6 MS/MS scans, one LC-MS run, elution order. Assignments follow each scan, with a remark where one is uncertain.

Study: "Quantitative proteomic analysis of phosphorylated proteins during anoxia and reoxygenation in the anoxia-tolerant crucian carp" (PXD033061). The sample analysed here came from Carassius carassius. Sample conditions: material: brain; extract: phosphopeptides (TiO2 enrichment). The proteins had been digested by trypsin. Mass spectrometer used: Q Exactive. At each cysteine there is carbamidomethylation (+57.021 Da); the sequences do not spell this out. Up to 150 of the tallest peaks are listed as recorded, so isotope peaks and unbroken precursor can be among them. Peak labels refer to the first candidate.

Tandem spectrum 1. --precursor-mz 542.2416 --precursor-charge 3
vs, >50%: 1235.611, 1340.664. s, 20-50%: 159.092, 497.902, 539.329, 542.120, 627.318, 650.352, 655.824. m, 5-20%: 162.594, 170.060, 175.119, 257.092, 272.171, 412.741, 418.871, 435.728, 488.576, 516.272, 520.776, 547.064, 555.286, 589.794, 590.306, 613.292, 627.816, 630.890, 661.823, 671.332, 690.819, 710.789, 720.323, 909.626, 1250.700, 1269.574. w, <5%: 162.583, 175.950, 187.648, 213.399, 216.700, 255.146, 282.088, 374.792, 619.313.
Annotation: 175.12 is y1 +R; 272.17 is y2 +P; 539.33 is y5 +PAV; 412.74 is y7^2+ +RE; 520.78 is y9^2+ +TD; 255.15 is y2-NH3; 555.29 is y10-H3PO4^2+; 627.32 is y12-H3PO4^2+; 1340.66 is y13-H3PO4; 159.09 is imm. W; 627.82 is y12-H3PO4^2+ isotope
Proposed peptides:
1. WSGSS(ph)TDREPAVPR (0.90)
2. WSGS(ph)STDREPAVPR (0.10)
The peaks do not settle the modification site.

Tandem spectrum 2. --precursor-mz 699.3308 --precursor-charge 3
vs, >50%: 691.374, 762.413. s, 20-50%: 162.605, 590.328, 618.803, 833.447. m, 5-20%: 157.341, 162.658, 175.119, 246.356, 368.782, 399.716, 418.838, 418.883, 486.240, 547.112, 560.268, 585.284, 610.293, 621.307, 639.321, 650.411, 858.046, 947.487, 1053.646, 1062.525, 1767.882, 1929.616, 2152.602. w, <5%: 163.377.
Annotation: 175.12 is y1 +R; 590.33 is y5; 691.37 is y6 +T; 762.41 is y7 +A; 833.45 is y8 +A; 947.49 is y9 +N; 1062.53 is y10 +D; 639.32 is b7-H3PO4; 618.80 is b13-H3PO4^2+
Proposed peptides:
1. TGSRPGT(ph)PSIDNAATSNTLR (0.50)
2. TGS(ph)RPGTPSIDNAATSNTLR (0.20)
3. T(ph)GSRPGTPSIDNAATSNTLR (0.15)
4. something unlisted (0.15)
The peaks do not settle the modification site.

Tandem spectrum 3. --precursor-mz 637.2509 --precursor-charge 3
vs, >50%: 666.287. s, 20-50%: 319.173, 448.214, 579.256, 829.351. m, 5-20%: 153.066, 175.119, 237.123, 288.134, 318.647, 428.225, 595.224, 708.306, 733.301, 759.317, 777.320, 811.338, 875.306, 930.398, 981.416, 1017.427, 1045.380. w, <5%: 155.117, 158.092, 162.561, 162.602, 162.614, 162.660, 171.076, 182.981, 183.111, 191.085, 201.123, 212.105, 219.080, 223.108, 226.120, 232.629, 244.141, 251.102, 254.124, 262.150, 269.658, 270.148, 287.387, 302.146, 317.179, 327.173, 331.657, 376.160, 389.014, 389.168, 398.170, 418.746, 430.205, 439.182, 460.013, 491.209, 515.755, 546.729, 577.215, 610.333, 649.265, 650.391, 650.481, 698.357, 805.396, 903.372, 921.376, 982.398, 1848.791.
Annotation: 175.12 is y1 +R; 262.15 is y2 +S; 319.17 is y3 +G; 448.21 is y4 +E; 579.26 is y5 +M; 666.29 is y6 +S; 829.35 is y7 +Y; 930.40 is y8 +T; 1017.43 is y9 +S; 244.14 is b2 +SR; 158.09 is y1-NH3; 302.15 is y3-NH3; 430.21 is y4-H2O; 649.27 is y6-NH3; 811.34 is y7-H2O; 428.23 is b4-H3PO4; 595.22 is b5-H3PO4; 708.31 is b6-H3PO4; 875.31 is b7-H2O; 398.17 is b7-H3PO4^2+; 183.11 is int. LS-H2O; 191.09 is int. SM-CO; 201.12 is int. LS; 219.08 is int. SM; 223.11 is int. YS-CO; 251.10 is int. YS; 439.18 is int. SSTY
Proposed peptides:
1. SRT(ph)TS(ph)LSSTYSMEGSR (0.60)
2. SRTT(ph)S(ph)LSSTYSMEGSR (0.25)
3. S(ph)RTTS(ph)LSSTYSMEGSR (0.15)
The peaks do not settle the modification site.

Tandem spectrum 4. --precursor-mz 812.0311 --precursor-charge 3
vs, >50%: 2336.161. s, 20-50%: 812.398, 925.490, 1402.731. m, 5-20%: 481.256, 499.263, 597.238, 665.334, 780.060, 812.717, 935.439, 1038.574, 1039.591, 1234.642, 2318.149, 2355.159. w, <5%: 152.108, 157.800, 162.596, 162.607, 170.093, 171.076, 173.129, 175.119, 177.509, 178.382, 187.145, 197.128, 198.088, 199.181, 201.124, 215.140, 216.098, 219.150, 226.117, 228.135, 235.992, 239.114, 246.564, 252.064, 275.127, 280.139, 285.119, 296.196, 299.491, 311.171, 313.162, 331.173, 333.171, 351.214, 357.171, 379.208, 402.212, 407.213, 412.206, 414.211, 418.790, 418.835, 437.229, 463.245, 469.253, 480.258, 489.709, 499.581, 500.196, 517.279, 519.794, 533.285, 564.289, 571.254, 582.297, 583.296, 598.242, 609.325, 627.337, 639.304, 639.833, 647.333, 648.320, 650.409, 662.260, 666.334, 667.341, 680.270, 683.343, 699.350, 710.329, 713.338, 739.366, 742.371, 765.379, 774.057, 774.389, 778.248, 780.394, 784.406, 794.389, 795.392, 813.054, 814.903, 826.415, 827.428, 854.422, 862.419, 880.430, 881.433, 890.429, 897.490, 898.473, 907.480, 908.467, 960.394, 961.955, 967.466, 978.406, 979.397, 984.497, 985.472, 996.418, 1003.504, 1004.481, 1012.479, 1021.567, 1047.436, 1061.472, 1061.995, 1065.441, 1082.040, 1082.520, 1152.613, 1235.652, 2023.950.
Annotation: 175.12 is y1 +R; 597.24 is y5; 778.25 is y6 +T(ph); 379.21 is b4; 480.26 is b5 +T; 665.33 is b7 +AN; 333.17 is b7^2+; 925.49 is b9 +FL; 463.25 is b9^2+; 1038.57 is b10 +L; 519.79 is b10^2+; 1152.61 is b11 +N; 627.34 is b12^2+ +T; 331.17 is y3-H3PO4; 402.21 is y4-H3PO4; 499.26 is y5-H3PO4; 680.27 is y6-H3PO4; 996.42 is y10-H3PO4; 533.29 is b6-H2O; 647.33 is b7-H2O; 794.39 is b8-H2O; 907.48 is b9-H2O; 908.47 is b9-NH3; 351.21 is a4; 897.49 is a9; 198.09 is int. GGT-H2O; 216.10 is int. GGT; 280.14 is int. AAH; 598.24 is y5 isotope; 666.33 is b7 isotope; 667.34 is b7 2nd isotope; 795.39 is b8-H2O isotope
Proposed peptides:
1. VAAHTANFLLNTSGGTTT(ph)PAS(ph)SR (0.40)
2. VAAHTANFLLNTSGGTTT(ph)PASS(ph)R (0.40)
3. VAAHTANFLLNTSGGT(ph)TTPAS(ph)SR (0.05)
4. VAAHTANFLLNTSGGT(ph)TTPASS(ph)R (0.05)
The peaks do not settle the modification site.

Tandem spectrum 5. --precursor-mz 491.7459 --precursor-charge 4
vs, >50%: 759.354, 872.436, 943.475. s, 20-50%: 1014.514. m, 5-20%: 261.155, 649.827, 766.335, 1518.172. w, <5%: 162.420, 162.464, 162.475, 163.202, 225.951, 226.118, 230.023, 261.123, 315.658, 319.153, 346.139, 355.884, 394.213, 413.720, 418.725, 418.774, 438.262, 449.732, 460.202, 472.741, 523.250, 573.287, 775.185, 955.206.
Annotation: 261.16 is y2 +NK; 523.25 is y4 +FD; 766.34 is y6 +NE; 460.20 is b5; 573.29 is b6 +I; 315.66 is b7^2+ +G; 759.35 is b8 +E; 872.44 is b9 +L; 943.48 is b10 +A; 1014.51 is b11 +A
Proposed peptides:
1. HGHAGIGELAAALNEFDNK (0.99)

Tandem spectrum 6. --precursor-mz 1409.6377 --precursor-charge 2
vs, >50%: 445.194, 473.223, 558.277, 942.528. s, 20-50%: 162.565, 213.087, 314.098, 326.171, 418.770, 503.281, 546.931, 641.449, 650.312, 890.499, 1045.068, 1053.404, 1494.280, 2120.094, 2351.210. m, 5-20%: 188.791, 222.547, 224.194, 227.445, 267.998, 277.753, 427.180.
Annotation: 503.28 is y4; 942.53 is y9; 445.19 is b4; 558.28 is b5 +L; 314.10 is b3-H2O; 427.18 is b4-H2O
Proposed peptides:
1. (ac)-SSDLLVDLHDDLGGDDS(ph)PSAALDQLK (0.60)
2. something unlisted (0.40)